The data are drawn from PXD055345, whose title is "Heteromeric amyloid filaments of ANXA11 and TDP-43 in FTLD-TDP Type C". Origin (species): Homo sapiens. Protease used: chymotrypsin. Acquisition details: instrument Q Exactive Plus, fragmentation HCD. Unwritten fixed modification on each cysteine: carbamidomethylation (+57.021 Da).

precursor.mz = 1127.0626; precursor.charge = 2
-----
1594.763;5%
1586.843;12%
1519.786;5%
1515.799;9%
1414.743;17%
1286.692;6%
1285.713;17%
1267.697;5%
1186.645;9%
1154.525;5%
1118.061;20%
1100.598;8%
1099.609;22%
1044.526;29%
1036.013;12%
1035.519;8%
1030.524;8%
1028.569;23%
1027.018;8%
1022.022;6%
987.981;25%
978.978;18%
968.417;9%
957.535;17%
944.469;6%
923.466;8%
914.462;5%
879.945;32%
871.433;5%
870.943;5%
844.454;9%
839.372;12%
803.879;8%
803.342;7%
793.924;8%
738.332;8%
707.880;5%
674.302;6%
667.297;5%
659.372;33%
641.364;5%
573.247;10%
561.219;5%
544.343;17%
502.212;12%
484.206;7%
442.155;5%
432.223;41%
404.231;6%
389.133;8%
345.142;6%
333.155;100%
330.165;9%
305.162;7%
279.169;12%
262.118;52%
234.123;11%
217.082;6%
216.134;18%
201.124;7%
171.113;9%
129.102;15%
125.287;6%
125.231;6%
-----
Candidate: VTSKKN[Deamidated]GQLAASVETAGDSELF
How sure: high
PTMs: deamidation on N6; Molecular formula: C96H157N25O37; Share of listed intensity explained: 58%; Cleavages seen: 16 of 21; Protein's organism: Homo sapiens; Neutral mass: 2252.111 Da; Residues whose order the peaks leave open: V1-T2, S3-K5, G7-Q8, G17-D18
Peak labels: 279.17 -> y2, 667.30 -> y6, 738.33 -> y7, 839.37 -> y8, 968.42 -> y9, 1154.53 -> y11, 1594.76 -> y16, 1027.02 -> y20++, 201.12 -> b2, 544.34 -> b5, 659.37 -> b6, 844.45 -> b8, 957.54 -> b9, 1028.57 -> b10, 1099.61 -> b11, 1186.65 -> b12, 1285.71 -> b13, 1414.74 -> b14, 707.88 -> b14++, 1515.80 -> b15, 1586.84 -> b16, 793.92 -> b16++, 879.95 -> b18++, 923.47 -> b19++, 987.98 -> b20++, 1044.53 -> b21++, 641.36 -> b6-H2O, 1267.70 -> b13-H2O, 870.94 -> b18-H2O++, 871.43 -> b18-NH3++, 914.46 -> b19-H2O++, 978.98 -> b20-H2O++, 1035.52 -> b21-H2O++, 1036.01 -> b21-NH3++, 1118.06 -> precursor-H2O++, 216.13 -> internal SK, 217.08 -> internal SE, 330.17 -> internal VET, 345.14 -> internal TAGD, 389.13 -> internal GDSE